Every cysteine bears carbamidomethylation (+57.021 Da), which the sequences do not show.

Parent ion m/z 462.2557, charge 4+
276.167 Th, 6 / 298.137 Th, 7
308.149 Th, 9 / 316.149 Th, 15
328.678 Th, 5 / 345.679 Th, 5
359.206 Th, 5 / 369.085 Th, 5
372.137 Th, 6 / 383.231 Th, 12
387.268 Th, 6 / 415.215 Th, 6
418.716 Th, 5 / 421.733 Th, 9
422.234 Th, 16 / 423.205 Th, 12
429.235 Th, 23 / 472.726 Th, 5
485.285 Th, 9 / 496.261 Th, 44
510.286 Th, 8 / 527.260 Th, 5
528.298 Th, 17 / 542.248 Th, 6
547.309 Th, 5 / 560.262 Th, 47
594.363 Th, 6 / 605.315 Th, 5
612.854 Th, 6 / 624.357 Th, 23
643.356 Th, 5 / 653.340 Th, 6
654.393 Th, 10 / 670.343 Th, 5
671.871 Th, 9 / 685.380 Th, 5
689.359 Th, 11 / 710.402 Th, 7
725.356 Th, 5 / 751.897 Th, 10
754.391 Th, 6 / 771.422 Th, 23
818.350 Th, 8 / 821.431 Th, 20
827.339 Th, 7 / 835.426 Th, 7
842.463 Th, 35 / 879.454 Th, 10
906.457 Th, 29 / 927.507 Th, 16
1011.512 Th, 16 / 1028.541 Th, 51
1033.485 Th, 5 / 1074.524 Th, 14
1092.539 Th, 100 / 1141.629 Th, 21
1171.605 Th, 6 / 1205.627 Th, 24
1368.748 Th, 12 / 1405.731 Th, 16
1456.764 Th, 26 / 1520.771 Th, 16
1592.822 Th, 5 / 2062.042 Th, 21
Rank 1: LVLDSIIWAFKHTM(+15.99)R (prob. 0.99)
Modified residues: oxidation on M14 | Elemental formula: C86H136N22O21S | Precursor mass error: -1.8 ppm | Bonds covered: 9 of 14 | Source protein: Exportin-1 (Xpo1, Q6P5F9) | Stretches of unproven order: L1-L3, F10-K11, T13-R15
Matched peaks: 1092.539 (y8); 1028.541 (y8-CH4SO); 560.262 (y4); 496.261 (y4-CH4SO); 842.463 (y7-CH4SO); 906.457 (y7); 1456.764 (y12-CH4SO); 1205.627 (y9); 429.235 (int. LDSI); 771.422 (y6-CH4SO); 624.357 (y5-CH4SO); 1141.629 (y9-CH4SO); 528.298 (b5); 1520.771 (y12); 1405.731 (y11); 316.149 (int. LDS); 1074.524 (y8-H2O); 423.205 (y3); 510.286 (b5-H2O); 298.137 (int. LDS-H2O); 835.426 (y6); 542.248 (y4-H2O); 359.206 (y3-CH4SO); 670.343 (y5-H2O)

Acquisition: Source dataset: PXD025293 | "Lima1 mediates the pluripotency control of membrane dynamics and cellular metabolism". The biological source of the sample is Mus musculus. Recorded for this sample: treatment: proximity-dependent biotinylation of Lima1 interactors; extract: anti-biotin antibody enrichment of biotinylated peptides. The protease used was trypsin. The mass spectrometer used for acquisition was timsTOF Pro. Peaks come from MaxQuant's processed lists, in which most multiply charged fragments are given as 1+.